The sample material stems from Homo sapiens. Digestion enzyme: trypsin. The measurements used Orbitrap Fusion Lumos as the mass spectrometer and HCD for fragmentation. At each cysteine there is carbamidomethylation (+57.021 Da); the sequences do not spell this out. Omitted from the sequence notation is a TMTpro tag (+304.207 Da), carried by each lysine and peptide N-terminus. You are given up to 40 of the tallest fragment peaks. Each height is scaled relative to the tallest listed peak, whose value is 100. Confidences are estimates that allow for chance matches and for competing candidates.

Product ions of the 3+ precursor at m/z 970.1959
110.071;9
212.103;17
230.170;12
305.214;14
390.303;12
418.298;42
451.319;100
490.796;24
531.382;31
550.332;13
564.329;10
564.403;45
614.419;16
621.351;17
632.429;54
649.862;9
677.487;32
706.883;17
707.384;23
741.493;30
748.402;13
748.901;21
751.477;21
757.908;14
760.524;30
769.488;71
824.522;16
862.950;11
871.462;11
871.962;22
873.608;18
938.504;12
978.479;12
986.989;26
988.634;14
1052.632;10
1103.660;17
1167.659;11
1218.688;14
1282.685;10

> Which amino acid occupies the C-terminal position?
Lysine [K].

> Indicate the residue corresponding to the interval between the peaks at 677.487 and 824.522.
The gap equals 147.035 and corresponds to methionine (M) with oxidation, which has a residue mass of 147.035.

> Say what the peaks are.
451.319  y1 +K
564.403  y2 +I
677.487  y3 +L
824.522  y4 +M[+15.9949]
1052.632  y6 +DI
1167.659  y7 +N[+0.9840]
1282.685  y8 +D
418.298  b1 +I
531.382  b2 +I
632.429  b3 +T
769.488  b4 +H
490.796  b6^2+ +PN
564.329  b7^2+ +F
621.351  b8^2+ +N
649.862  b9^2+ +G
706.883  b10^2+ +N
871.462  b13^2+ +TLD
760.524  y4-CH4SO
873.608  y5-CH4SO
988.634  y6-CH4SO
1103.660  y7-CH4SO
1218.688  y8-CH4SO
614.419  b3-H2O
751.477  b4-H2O
748.402  b11-H2O^2+
862.950  b13-NH3^2+
390.303  a1
741.493  a4
212.103  internal PN
110.071  Imm-H
305.214  cleaved tag
707.384  b10^2+ isotope
748.901  b11-H2O^2+ isotope
871.962  b13^2+ isotope

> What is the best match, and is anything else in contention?
IITHPNFNGNTLDN[+0.9840]DIM[+15.9949]LIK - 99%